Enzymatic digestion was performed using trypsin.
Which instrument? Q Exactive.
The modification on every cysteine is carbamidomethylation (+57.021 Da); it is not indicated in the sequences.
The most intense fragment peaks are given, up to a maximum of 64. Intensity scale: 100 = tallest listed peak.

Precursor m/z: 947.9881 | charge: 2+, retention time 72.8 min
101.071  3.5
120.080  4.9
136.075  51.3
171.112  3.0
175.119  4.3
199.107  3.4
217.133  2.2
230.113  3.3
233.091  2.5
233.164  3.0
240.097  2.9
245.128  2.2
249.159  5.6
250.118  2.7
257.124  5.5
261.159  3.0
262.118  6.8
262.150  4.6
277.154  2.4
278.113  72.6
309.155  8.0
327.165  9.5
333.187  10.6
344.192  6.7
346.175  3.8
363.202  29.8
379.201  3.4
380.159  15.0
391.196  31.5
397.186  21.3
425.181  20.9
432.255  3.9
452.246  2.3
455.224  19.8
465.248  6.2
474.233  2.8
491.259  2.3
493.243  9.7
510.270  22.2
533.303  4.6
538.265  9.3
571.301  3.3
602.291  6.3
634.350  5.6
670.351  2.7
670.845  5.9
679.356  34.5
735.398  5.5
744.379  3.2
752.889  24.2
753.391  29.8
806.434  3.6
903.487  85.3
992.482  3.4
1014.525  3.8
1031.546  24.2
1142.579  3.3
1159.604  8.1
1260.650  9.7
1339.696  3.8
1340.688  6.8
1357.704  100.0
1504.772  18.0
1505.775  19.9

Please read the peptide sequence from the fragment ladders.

The precursor is at m/z 947.9881, its charge is 2+, and its neutral mass is 1893.962 Da.

From the C-terminus, the y series, with water plus one proton (19.018) as its origin:
y1 175.119: +156.101 = R
y2 262.150: +87.031 = S
y3 333.187: +71.037 = A
y4 432.255: +99.068 = V
y5 533.303: +101.048 = T
y6 634.350: +101.047 = T
y7 735.398: +101.048 = T
y8 806.434: +71.036 = A
y9 903.487: +97.053 = P
y10 1031.546: +128.059 = Q
y11 1159.604: +128.058 = Q
y12 1260.650: +101.046 = T
y13 1357.704: +97.054 = P
y14 1504.772: +147.068 = F
From the last y ion to the whole peptide (MH+): 390.20 = a gap (residues unknown)

Take a proton (1.007) as the start and read the b series from the N-terminus:
b ion 278.113: +277.106 = maybe N + Y; order not shown
b ion 391.196: +113.083 = L/I
b ion 538.265: +147.069 = F
b ion 992.482: +454.217 = a gap (residues unknown)

These singly charged ions give only part of the sequence: {277.106}LFPTQQPATTTVASR. Any L could be I.

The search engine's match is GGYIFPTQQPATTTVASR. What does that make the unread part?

- GGY: calculated 277.106, observed 277.106
Its calculated mass is 1893.958 Da, and the precursor gives 1893.962.

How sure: firm
Identified fragments: 101.071 (Q immonium) | 120.080 (F immonium) | 136.075 (Y immonium) | 171.112 (VA internal) | 175.119 (y1) | 199.107 (PT internal) | 217.133 (FP-CO internal) | 230.113 (TQ internal) | 233.164 (IF-CO internal) | 245.128 (FP internal) | 249.159 (YI-CO internal) | 250.118 (a3) | 257.124 (QQ internal) | 261.159 (IF internal) | 262.150 (y2) | 277.154 (YI internal) | 278.113 (b3) | 309.155 (PTQ-H2O internal) | 327.165 (PTQ internal) | 333.187 (y3) | 346.175 (FPT internal) | 363.202 (a4) | 391.196 (b4) | 432.255 (y4) | 452.246 (y9^2) | 455.224 (PTQQ internal) | 474.233 (FPTQ internal) | 510.270 (a5) | 533.303 (y5) | 538.265 (b5) | 571.301 (y11-H2O^2) | 634.350 (y6) | 670.351 (y13-H2O^2) | 670.845 (y13-NH3^2) | 679.356 (y13^2) | 735.398 (y7) | 744.379 (y14-NH3^2) | 752.889 (y14^2) | 753.391 (y14^2 iso1) | 806.434 (y8) | 903.487 (y9) | 992.482 (b9) | 1014.525 (y10-NH3) | 1031.546 (y10) | 1159.604 (y11) | 1260.650 (y12) | 1339.696 (y13-H2O) | 1340.688 (y13-NH3) | 1357.704 (y13) | 1504.772 (y14) | 1505.775 (y14 iso1)